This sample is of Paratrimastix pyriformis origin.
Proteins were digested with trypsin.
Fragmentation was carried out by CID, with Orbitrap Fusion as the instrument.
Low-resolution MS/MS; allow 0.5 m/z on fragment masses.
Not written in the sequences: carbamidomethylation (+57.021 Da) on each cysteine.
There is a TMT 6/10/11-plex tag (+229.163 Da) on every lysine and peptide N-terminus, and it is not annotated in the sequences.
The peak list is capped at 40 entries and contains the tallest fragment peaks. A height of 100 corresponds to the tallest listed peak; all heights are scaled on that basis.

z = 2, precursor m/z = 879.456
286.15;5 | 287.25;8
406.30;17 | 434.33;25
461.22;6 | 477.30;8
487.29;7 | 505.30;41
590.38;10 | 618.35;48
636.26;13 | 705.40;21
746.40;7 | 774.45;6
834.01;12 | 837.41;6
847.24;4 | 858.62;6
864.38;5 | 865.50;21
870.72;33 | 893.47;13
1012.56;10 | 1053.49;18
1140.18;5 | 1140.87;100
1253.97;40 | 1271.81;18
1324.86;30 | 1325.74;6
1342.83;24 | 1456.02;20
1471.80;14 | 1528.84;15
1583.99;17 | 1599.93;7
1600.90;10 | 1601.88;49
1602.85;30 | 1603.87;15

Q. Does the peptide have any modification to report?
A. No modifications to list.

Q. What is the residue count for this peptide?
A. 13 residues long.

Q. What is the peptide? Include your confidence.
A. {"GFALSCFQMALQR": 0.99}

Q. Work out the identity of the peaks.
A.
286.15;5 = y2-NH3+ | 287.25;8 = b1+
406.30;17 = a2+ | 434.33;25 = b2+
461.22;6 = ? | 477.30;8 = a3+
487.29;7 = ? | 505.30;41 = b3+
590.38;10 = a4+ | 618.35;48 = y5+ or b4+
636.26;13 = ? | 705.40;21 = b5+
746.40;7 = y6+ | 774.45;6 = ?
834.01;12 = ? | 837.41;6 = a6+
847.24;4 = ? | 858.62;6 = ?
864.38;5 = ? | 865.50;21 = b6+
870.72;33 = precursor-H2O++ | 893.47;13 = y7+
1012.56;10 = b7+ | 1053.49;18 = y8+
1140.18;5 = ? | 1140.87;100 = y9+ or b8+
1253.97;40 = y10+ | 1271.81;18 = b9+
1324.86;30 = y11+ | 1325.74;6 = ?
1342.83;24 = b10+ | 1456.02;20 = b11+
1471.80;14 = y12+ | 1528.84;15 = ?
1583.99;17 = b12+ | 1599.93;7 = ?
1600.90;10 = ? | 1601.88;49 = ?
1602.85;30 = ? | 1603.87;15 = ?

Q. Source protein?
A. Isocitrate dehydrogenase [NADP] (PAPYR_1538, A0ABQ8USP9), residues 192 to 204.

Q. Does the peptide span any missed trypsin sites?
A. No.

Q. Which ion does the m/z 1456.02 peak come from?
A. m/z 1456.02: b11+, the first 11 residues (GFALSCFQMAL), charge 1+.